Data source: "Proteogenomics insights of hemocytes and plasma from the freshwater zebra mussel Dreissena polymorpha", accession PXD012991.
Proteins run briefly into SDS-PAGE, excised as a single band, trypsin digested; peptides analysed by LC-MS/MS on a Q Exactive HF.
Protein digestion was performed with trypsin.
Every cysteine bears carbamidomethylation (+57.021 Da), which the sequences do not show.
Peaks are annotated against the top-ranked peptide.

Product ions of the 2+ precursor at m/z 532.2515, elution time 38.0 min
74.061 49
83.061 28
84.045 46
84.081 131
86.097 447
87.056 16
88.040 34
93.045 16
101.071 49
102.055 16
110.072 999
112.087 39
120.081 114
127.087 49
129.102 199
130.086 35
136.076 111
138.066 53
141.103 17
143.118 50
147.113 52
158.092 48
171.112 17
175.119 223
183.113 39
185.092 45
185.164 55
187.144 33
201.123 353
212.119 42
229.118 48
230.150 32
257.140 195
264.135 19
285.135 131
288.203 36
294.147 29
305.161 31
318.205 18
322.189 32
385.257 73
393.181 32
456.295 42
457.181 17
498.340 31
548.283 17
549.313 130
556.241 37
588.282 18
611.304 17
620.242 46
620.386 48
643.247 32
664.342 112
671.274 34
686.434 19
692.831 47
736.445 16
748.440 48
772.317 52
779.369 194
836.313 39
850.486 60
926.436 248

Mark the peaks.
110.07 imm(H); 926.44 y7; 175.12 y1; 257.14 a2; 779.37 y6; 285.14 b2; 549.31 y4; 120.08 imm(F); 664.34 y5; 101.07 imm(Q); 158.09 y1-NH3; 84.05 imm(Q-NH3); 112.09 imm(R-NH3); 88.04 imm(D); 643.25 b5; 322.19 y2; 305.16 y2-NH3

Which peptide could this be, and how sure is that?
#1 HFDDQVFR, very high